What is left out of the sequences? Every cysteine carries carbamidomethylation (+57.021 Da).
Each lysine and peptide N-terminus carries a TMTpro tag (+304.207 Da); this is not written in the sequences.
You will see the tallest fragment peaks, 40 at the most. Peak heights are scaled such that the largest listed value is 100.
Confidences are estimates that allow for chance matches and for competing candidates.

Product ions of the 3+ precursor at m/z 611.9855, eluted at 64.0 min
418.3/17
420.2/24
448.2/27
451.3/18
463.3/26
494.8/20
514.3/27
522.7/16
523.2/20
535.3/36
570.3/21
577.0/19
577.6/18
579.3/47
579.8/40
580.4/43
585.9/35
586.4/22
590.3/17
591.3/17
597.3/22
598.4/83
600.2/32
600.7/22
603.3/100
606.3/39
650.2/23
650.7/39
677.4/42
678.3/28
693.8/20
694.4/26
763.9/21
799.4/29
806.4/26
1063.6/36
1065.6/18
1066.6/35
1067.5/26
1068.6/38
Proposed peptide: SAPGPGDTGLAASWSR
How sure: 90%
Monoisotopic mass: 1832.9342 Da
Precursor mass error: +0.3 ppm
Backbone bonds with an ion: 7 of 15
Protein's organism: Streptomyces formicae
Stretches of unproven order: S1-A2, P3-G6, D7-G9, W14-R16
Explained peaks: 579.3: b10++, 677.4: y6+, 650.7: b12++, 606.3: y5+, 535.3: y4+, 1063.6: y10+, 448.2: y3+, 694.4: b13++, 463.3: b2+, 570.3: b10-H2O++, 522.7: b9++

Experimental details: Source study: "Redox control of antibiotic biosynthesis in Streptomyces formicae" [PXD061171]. The material is from Streptomyces formicae. Experimental condition: material: whole-cell biomass; medium: SFM agar; time: 5 days growth. Enzymatic digestion was performed using trypsin. Which instrument and fragmentation? Orbitrap Eclipse and CID. Fragment m/z values are accurate only to about 0.5.